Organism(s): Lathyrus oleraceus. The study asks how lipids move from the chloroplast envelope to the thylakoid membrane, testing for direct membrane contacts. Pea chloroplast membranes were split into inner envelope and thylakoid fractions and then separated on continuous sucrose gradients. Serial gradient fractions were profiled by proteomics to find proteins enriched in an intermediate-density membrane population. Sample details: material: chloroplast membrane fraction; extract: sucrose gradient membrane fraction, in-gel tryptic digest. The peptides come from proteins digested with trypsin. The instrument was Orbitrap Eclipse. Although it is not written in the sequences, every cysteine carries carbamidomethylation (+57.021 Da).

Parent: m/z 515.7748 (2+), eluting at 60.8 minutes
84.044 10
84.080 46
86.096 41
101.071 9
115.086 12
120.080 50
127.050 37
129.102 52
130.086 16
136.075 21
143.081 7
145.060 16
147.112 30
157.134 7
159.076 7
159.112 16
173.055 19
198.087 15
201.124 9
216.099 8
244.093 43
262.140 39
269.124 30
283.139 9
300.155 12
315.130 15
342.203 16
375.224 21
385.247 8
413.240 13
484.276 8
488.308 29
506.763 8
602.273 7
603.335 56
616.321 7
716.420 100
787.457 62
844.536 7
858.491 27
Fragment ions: 147.11 -> y1 +K, 262.14 -> y2 +D, 375.22 -> y3 +I, 488.31 -> y4 +L, 603.34 -> y5 +D, 716.42 -> y6 +L, 787.46 -> y7 +A, 858.49 -> y8 +A, 173.06 -> b2 +GD, 244.09 -> b3 +A, 315.13 -> b4 +A, 129.10 -> y1-H2O, 130.09 -> y1-NH3, 145.06 -> a2, 216.10 -> a3, 115.09 -> int. AA-CO, 143.08 -> int. AA, 300.16 -> int. ALD, 342.20 -> int. LDL, 413.24 -> int. ALDL, 84.08 -> K-NH3 immonium, 86.10 -> L/I immonium
Match: GDAALDLIDK
Estimated confidence: high, 99%
Modifications: none
Chemical formula: C44H75N11O17
Theoretical neutral mass: 1029.5342 Da
Precursor error: +0.8 ppm
Matched intensity: 72%
Backbone bonds with an ion: 8 of 9
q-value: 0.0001
Source protein: G domain-containing protein (KIW84_061688, A0A9D5A791)
Precursor neutral mass: 1029.535 Da